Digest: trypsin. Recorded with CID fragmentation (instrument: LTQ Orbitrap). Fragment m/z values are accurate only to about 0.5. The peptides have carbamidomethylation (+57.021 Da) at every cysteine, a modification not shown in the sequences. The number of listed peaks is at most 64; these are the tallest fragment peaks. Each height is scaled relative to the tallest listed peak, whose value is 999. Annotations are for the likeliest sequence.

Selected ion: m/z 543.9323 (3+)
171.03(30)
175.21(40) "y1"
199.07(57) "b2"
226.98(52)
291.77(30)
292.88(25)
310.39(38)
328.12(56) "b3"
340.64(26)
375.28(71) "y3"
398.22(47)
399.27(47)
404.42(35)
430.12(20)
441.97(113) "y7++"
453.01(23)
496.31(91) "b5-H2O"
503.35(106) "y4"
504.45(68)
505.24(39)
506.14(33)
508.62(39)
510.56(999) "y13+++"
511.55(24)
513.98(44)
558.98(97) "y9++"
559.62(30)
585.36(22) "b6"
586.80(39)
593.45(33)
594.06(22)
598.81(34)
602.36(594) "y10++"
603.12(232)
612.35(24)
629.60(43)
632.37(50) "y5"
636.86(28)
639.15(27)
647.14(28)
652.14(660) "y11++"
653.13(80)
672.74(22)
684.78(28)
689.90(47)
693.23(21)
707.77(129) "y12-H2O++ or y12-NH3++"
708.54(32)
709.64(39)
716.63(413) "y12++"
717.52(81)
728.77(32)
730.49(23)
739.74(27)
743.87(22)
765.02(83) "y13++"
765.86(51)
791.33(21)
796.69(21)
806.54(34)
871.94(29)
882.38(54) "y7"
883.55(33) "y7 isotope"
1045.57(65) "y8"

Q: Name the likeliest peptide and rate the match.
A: TPEVSAYSYEKAER
Estimated confidence: 0.99
Also possible: -

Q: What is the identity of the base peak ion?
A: For m/z 510.56, the assignment is y13+++: the last 13 residues (PEVSAYSYEKAER), charge 3+.

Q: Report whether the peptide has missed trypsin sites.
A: Number missed: 1, directly after K11.

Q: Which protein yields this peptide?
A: Microtubule associated protein 1B (MAP1B, A0A3Q1MTY6), residues 1961 to 1974.

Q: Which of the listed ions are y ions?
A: y1, y3, y4, y5, y7, y8, y9, y10, y11, y12 and y13.